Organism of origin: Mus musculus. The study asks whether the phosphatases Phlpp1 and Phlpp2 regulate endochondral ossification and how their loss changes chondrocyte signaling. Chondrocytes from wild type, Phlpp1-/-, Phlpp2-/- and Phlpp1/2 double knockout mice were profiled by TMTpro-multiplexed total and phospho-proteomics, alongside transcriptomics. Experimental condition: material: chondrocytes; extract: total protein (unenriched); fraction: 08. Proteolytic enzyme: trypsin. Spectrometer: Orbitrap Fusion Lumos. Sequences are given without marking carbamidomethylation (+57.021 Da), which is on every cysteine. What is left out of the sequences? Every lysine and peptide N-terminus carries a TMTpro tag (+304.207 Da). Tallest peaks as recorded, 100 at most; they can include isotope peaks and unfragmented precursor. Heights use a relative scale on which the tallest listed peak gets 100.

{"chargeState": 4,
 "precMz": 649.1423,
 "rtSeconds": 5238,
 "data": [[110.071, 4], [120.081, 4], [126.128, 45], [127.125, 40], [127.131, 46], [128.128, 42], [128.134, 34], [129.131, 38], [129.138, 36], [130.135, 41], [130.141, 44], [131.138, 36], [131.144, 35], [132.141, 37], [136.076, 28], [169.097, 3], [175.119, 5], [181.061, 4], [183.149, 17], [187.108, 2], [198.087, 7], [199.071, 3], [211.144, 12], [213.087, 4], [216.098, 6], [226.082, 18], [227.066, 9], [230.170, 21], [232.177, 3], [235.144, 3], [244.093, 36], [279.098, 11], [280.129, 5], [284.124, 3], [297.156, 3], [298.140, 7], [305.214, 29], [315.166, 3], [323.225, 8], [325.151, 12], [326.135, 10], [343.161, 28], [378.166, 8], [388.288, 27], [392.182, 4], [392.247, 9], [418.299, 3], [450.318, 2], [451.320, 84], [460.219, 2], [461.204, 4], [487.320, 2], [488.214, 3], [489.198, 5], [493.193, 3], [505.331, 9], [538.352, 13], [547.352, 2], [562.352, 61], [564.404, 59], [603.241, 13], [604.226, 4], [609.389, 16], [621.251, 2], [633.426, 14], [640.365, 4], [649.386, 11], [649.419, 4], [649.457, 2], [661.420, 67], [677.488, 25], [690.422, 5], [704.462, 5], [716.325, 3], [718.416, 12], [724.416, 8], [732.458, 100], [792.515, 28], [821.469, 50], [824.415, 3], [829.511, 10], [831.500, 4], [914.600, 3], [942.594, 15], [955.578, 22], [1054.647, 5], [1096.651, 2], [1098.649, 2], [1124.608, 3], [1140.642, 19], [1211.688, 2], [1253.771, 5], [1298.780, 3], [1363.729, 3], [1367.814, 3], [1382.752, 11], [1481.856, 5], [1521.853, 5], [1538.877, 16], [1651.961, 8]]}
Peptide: SLGVAPLLGNNKPDASK
Conf.: firm, 99%
Other candidates: none found
Modified residues: only the fixed ones
Formula: C97[13C]21H200N24[15N]6O33
Calculated monoisotopic mass: 2592.5421 Da
Mass error: -0.8 ppm
Intensity explained: 66%
Bond coverage: 16 of 16
Protein: Transport and Golgi organization protein 1 homolog (Mia3, Q8BI84)
Organism: Mus musculus
Precursor neutral mass: 2592.540 Da
Order not shown by the fragments: none
Ions assigned: 126.128 = tag reporter; 127.125 = tag reporter; 127.131 = tag reporter; 128.128 = tag reporter; 128.134 = tag reporter; 129.131 = tag reporter; 129.138 = tag reporter; 130.135 = tag reporter; 130.141 = tag reporter; 131.138 = tag reporter; 131.144 = tag reporter; 132.141 = tag reporter; 169.097 = AP internal; 183.149 = PL-CO internal; 211.144 = PL internal; 213.087 = PD internal; 284.124 = PDA internal; 305.214 = whole tag; 392.247 = b1; 451.320 = y1; 487.320 = b2-H2O; 505.331 = b2; 538.352 = y2; 547.352 = NK internal; 562.352 = b3; 609.389 = y3; 633.426 = a4; 661.420 = b4; 704.462 = a5; 718.416 = GNNK internal; 724.416 = y4; 732.458 = b5; 821.469 = y5; 829.511 = b6; 914.600 = a7; 942.594 = b7; 1253.771 = y6; 1367.814 = y7; 1481.856 = y8; 1521.853 = y9-NH3; 1538.877 = y9; 1651.961 = y10